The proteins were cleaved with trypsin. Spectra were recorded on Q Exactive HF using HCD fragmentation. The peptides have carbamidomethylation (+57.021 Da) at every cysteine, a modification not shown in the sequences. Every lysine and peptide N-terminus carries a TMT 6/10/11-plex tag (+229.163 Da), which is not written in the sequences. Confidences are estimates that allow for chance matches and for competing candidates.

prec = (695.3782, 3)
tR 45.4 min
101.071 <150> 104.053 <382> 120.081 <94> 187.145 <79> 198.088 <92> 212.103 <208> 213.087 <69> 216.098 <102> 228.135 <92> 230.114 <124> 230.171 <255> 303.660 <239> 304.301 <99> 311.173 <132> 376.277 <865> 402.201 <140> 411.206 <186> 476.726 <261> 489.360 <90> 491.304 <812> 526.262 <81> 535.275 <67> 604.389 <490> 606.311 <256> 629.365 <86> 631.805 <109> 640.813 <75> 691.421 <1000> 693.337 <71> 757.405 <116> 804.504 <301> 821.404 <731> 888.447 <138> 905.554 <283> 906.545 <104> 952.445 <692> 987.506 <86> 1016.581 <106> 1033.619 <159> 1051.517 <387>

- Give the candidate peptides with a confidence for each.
  1. GM[+15.9949]TASQMVQTLSLDK (confident, 99%)

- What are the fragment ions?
  imm. Q (101.071), imm. M (104.053), int SQ-18 (198.088), int QT-18 (212.103), int SQ (216.098), int VQ (228.135), int QT (230.114), cleaved tag (230.171), y_1 (376.277), y_2 (491.304), b_3 (535.275), y_3 (604.389), b_4 (606.311), y_4 (691.421), b_6-64 (757.405), y_5 (804.504), b_6 (821.404), b_7-64 (888.447), y_6 (905.554), b_7 (952.445), y_7-17 (1016.581), y_7 (1033.619), b_8 (1051.517)

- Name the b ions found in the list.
  b3, b4, b6, b7 and b8.

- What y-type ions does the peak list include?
  y1, y2, y3, y4, y5, y6 and y7.

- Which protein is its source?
  Serpin B6 (Serpinb6a, A0ABK0LM84), residues 111 to 125.